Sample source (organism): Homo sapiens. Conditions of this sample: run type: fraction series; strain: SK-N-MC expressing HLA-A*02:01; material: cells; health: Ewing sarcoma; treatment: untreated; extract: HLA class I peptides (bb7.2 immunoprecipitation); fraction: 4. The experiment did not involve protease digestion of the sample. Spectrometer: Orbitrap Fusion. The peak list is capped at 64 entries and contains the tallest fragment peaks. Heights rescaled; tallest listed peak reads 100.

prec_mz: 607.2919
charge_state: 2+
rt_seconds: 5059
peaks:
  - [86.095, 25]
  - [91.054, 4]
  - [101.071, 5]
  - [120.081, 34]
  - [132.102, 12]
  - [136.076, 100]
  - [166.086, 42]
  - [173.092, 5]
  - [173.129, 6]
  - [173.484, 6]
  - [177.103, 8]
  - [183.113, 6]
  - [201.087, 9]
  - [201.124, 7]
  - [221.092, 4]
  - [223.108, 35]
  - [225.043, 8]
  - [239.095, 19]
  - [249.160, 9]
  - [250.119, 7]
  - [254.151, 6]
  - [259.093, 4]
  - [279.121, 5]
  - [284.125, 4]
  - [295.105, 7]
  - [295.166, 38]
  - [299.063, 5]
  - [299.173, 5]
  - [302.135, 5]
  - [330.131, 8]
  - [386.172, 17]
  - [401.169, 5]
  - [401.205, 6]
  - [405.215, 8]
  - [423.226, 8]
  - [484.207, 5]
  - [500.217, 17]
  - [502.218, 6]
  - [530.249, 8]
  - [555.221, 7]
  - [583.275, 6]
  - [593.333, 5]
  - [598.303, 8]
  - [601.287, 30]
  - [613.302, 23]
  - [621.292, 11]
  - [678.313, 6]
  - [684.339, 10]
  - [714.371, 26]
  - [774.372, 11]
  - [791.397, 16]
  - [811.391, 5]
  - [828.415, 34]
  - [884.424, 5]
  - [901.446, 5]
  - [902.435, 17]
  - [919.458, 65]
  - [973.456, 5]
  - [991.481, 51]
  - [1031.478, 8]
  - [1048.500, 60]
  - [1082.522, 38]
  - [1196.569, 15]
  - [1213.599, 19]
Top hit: VTAEEALNYGF (prob. 0.99)
Modifications: none | Formula: C55H80N12O19 | Matched intensity: 58% | Bonds covered: 8 of 10 | Residues the ladder does not order: V1-T2, A3-E4
Ion assignments:
m/z 120.081: imm F
m/z 136.076: imm Y
m/z 166.086: y1
m/z 173.092: internal TA
m/z 173.129: a2
m/z 183.113: b2-H2O
m/z 201.087: internal AE
m/z 201.124: b2
m/z 221.092: internal YG
m/z 223.108: y2
m/z 254.151: b3-H2O
m/z 259.093: internal EE
m/z 284.125: internal TAE-H2O
m/z 299.173: internal ALN
m/z 302.135: internal TAE
m/z 330.131: internal AEE
m/z 386.172: y3
m/z 401.169: internal AEEA
m/z 401.205: b4
m/z 500.217: y4
m/z 530.249: b5
m/z 583.275: b6-H2O
m/z 601.287: b6
m/z 613.302: y5
m/z 684.339: y6
m/z 714.371: b7
m/z 811.391: b8-NH3
m/z 828.415: b8
m/z 991.481: b9
m/z 1031.478: b10-NH3
m/z 1048.500: b10
Probably co-isolated: YLTNEGIQYL, 2+, precursor 607.31. Ions: y1 132.102, y2 295.166, y3 423.226, y5 593.333, b5 621.292, b6 678.313, b7 791.397, b8 919.458, b9 1082.522